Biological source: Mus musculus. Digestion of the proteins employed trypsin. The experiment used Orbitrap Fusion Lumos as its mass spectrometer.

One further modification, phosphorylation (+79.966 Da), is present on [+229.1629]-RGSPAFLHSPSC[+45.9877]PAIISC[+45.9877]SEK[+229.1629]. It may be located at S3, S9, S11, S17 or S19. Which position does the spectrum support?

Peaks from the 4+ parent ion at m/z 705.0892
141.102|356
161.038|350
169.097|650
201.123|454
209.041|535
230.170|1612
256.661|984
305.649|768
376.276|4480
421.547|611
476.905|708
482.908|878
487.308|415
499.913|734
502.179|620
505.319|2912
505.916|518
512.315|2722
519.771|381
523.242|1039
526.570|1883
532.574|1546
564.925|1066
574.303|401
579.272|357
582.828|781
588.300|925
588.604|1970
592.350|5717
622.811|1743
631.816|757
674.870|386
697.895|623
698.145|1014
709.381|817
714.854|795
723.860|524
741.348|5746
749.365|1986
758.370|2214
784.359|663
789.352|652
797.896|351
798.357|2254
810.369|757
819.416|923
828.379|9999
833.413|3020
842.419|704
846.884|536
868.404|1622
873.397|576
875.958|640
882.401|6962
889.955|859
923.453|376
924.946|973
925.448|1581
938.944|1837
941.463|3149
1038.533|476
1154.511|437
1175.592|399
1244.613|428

Site: S3. Peptide: [+229.1629]-RGS[+79.9663]PAFLHSPSC[+45.9877]PAIISC[+45.9877]SEK[+229.1629]. With the modification on S3 there is a fit to b3++ at 305.649, b8++ at 588.300 and b6 at 925.448; with it on S9 there is not. The signal assigned to b3++ at 305.649, b8++ at 588.300 and b6 at 925.448 is compatible with S3 and not with S11. Putting the modification on S3 matches y5 at 828.379, b14++ at 882.401 and y6 at 941.463; putting it on S17 does not.

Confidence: almost certain
Interpreted peaks:
mz,ion
828.38,y5
882.40,b14++
741.35,y4
592.35,y3
376.28,y1
941.46,y6
833.41,b14-H3PO4++
505.32,y2
512.32,b3-H3PO4
798.36,b12++
749.37,b12-H3PO4++
588.60,b14+++
938.94,b15++
622.81,b9-H2O++
230.17,tag ion
925.45,b6
532.57,b12+++
564.93,b13+++
256.66,b3-H3PO4++
588.30,b8++
482.91,b11+++
889.96,b15-H3PO4++
714.85,b11-H2O++
582.83,b9-H3PO4++
305.65,b3++
631.82,b9++
810.37,y5-H2O
789.35,b12-H2O++
169.10,PA internal
502.18,PSC[+45.9877]PA internal
421.55,b9+++
873.40,b14-H2O++
846.88,b13++
723.86,b11++
1038.53,b7
201.12,IS internal
1244.61,b9-H2O
487.31,y2-H2O
1175.59,b8
674.87,b11-H3PO4++
519.77,b7++
923.45,y6-H2O
141.10,PA-CO internal
797.90,b13-H3PO4++